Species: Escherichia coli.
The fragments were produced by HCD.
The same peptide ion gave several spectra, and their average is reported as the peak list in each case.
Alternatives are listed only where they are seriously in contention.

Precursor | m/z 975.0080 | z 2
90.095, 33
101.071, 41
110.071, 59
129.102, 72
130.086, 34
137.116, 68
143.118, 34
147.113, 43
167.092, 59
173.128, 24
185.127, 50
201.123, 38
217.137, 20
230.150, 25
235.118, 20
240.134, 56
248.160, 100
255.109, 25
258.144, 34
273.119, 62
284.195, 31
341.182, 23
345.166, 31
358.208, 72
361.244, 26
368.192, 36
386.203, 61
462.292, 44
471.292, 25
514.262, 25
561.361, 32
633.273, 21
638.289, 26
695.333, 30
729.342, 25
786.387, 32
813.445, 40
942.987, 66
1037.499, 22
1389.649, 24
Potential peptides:
1. ISGAGIQESH(cam)VHDVTITK (confidence 80%)
2. ISGAGIQE(cam)SHVHDVTITK (confidence 15%)
Same sequence; the site is what is uncertain.
Source protein: Inosine-5'-monophosphate dehydrogenase (guaB, P0ADG7)
Taxon: Escherichia coli
Explained peaks (best match): 101.07 imm(Q); 110.07 imm(H); 129.10 y1-H2O; 130.09 y1-NH3; 147.11 y1; 173.13 a2; 201.12 b2; 230.15 a3; 240.13 b3-H2O; 248.16 y2; 258.14 b3; 273.12 internal SGAG; 358.21 a5; 361.24 y3; 368.19 b5-H2O; 386.20 b5; 462.29 y4; 561.36 y5; 813.45 y7; 1037.50 b10